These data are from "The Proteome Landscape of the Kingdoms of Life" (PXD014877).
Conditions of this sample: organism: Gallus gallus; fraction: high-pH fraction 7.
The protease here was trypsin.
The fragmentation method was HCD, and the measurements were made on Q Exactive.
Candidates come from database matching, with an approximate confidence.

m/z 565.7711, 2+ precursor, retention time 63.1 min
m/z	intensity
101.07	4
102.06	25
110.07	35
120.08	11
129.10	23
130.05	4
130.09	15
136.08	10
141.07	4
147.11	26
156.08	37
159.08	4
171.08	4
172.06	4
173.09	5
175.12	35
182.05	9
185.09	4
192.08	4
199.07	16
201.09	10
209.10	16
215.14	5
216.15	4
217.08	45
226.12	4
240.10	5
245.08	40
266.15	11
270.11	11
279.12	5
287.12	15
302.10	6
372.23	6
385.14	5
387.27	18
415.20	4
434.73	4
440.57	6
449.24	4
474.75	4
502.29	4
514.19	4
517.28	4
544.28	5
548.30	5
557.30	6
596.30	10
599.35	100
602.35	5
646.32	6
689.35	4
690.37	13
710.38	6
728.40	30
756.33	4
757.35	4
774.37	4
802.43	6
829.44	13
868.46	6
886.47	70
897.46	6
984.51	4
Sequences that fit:
1. N(deam)EGTEPDVIR 0.98
PTMs: deamidation on N1
Molecular formula: C46H75N13O20
Calculated monoisotopic mass: 1129.5251 Da
Error: +2.2 ppm
Cleavages seen: 7 of 9
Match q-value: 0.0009
Measured neutral mass: 1129.528 Da
Explained peaks: y5 599.35, y8 886.47, a2 217.08, b2 245.08, y1 175.12, y6 728.40, imm E 102.06, y3 387.27, y7 829.44, b3 302.10, y8-18 868.46, y6-18 710.38, b4-18 385.14, internal GT-18 141.07, y8-18^2 434.73, internal GT 159.08, y4 502.29